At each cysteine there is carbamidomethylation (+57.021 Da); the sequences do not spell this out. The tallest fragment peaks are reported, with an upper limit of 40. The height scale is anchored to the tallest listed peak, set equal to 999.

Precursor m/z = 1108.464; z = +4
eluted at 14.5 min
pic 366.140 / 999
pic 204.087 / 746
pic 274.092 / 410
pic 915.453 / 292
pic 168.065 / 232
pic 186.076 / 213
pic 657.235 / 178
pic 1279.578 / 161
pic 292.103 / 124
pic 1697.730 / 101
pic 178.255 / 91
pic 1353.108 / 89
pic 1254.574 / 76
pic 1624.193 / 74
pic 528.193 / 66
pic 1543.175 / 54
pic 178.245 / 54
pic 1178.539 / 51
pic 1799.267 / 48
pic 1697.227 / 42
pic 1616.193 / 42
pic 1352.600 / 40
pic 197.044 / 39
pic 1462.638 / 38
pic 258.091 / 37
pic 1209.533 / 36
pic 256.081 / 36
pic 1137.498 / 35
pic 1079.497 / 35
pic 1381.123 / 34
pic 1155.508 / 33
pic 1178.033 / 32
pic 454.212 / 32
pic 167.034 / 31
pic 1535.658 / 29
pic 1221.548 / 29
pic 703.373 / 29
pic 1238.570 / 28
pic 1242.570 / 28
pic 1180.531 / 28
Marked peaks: no ion series assigned
Candidates: unassigned
Precursor neutral mass: 4429.827 Da

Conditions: Source species: Homo sapiens. Digestion protease: trypsin. The fragmentation method was HCD, and the measurements were made on Orbitrap Fusion Lumos.